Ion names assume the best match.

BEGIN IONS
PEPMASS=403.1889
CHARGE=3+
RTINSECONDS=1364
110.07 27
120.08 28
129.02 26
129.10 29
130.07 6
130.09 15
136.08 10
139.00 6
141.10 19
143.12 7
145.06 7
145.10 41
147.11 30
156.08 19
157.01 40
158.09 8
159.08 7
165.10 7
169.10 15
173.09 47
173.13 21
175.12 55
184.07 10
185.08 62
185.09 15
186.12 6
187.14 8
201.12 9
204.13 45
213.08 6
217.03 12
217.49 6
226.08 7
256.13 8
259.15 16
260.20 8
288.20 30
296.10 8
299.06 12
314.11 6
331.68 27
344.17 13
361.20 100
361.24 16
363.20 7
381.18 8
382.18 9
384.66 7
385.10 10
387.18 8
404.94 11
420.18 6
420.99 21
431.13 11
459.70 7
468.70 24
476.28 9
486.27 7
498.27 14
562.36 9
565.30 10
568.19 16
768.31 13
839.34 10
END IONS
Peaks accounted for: 156.08 y1 +H; 431.13 y3 +C(+57.02)D; 568.19 y4 +H; 768.31 y6 +SI; 384.66 y6²⁺; 839.34 y7 +A; 420.18 y7²⁺; 468.70 y8²⁺ +P; 173.09 b2 +TA; 459.70 y8-H2O²⁺; 145.10 a2; 256.13 PAS internal; 110.07 imm(H)
Possible identities: {"TAVPASIHC(+57.02)DH": "99%"}
Monoisotopic mass: 1206.5452 Da
Precursor error: -0.2 ppm
Backbone bonds with an ion: 7 of 10
Precursor neutral mass: 1206.545 Da
Termini: one end was not made by the enzyme
Stretches of unproven order: T1-A2, S6-I7, C9-D10

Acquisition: Biological source: Phaffia rhodozyma. Recorded for this sample: strain: CBS 6938; material: cells; time: 12 h culture; extract: K-ε-GG ubiquitin remnant peptide enrichment. Proteins were subjected to digestion with trypsin. Spectra from Q Exactive HF-X, fragmentation method HCD.